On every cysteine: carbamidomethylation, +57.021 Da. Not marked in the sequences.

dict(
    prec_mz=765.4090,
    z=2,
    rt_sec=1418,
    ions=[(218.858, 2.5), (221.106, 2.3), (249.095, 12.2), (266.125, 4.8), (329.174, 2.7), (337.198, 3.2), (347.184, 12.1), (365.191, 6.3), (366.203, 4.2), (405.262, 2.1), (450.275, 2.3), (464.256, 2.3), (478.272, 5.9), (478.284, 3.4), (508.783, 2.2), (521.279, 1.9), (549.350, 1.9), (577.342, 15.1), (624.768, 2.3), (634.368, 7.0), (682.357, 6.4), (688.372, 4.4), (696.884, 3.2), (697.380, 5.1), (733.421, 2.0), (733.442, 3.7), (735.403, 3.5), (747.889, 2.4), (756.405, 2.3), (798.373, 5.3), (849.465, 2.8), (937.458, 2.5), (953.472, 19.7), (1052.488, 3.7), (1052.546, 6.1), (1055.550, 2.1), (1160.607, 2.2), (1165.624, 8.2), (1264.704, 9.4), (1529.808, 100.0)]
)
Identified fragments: {"249.10": "b2-NH3", "266.13": "b2", "337.20": "a3", "347.18": "b3-H2O", "365.19": "b3", "478.27": "b4", "549.35": "a5", "577.34": "b5", "634.37": "b6", "682.36": "y5", "688.37": "y12-NH3^2", "696.88": "y12^2", "697.38": "y12^2+i", "733.44": "b7", "756.41": "parent-H2O^2", "953.47": "y8", "1052.55": "y9", "1165.62": "y10", "1264.70": "y11", "1529.81": "parent"}
Rank 1: HQVLVGVDYDKTR
Estimated probability: 0.99
Mods: none; Backbone bonds with an ion: 8 of 12; Species: Caulobacter vibrioides; Measured neutral mass: 1528.803 Da; Order not shown by the fragments: Y9-R13

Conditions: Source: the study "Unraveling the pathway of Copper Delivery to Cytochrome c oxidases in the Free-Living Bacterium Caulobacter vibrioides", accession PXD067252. Material from Caulobacter vibrioides NA1000 was analysed. The study examines how Caulobacter vibrioides delivers copper to its aa3-type and cbb3-type cytochrome c oxidases, including the roles of the FixI ATPase, the PccA chaperone, CtaG and the outer membrane receptor TccA. Label-free proteomics compared whole-cell proteomes of wild type and Cu-trafficking or oxidase mutants, and of cells grown aerobically or microaerobically in PYE medium. Recorded for this sample: strain: NA1000; material: whole cells. Protein digestion was performed with trypsin. The instrument was timsTOF Pro.